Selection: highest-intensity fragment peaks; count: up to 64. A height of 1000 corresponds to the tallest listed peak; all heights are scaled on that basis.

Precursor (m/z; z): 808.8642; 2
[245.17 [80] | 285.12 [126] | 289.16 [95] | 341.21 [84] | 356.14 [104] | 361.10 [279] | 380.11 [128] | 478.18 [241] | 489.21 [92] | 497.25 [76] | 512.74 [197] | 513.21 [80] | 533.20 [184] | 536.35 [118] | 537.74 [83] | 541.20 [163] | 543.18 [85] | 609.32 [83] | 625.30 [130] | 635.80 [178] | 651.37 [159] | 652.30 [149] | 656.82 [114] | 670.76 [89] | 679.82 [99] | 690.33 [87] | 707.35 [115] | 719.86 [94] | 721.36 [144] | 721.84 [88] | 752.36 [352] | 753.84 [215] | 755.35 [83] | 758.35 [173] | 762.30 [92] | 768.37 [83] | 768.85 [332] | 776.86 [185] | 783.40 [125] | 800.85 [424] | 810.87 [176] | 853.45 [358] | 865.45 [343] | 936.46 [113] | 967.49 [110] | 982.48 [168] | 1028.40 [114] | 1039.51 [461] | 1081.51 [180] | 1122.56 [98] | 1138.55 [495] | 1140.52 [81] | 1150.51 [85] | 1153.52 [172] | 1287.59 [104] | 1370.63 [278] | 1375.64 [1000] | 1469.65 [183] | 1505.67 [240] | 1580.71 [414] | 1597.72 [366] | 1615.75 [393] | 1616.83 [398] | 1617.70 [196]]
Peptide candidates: {"GGNTM[Oxidation]TGEAMDYLLK": "highly likely, 90%"}
Precursor mass error: -5.2 ppm
What each peak is: y4 at 536.35; y5 at 651.37; y7 at 853.45; y8 at 982.48; y9 at 1039.51; y11 at 1287.59; y10-H2O at 1122.56; y11-NH3++ at 635.80; y12-H2O at 1370.63
Probably mixed in: C[Carbamidomethyl]SMVGDTLTTFNNR, charge 2, m/z 808.36; its peaks: b4 at 478.18; y6 at 752.36; y7 at 865.45; y10 at 1138.55

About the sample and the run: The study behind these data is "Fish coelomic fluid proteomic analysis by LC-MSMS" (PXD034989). Protein digestion was performed with trypsin. These spectra were measured on timsTOF Pro.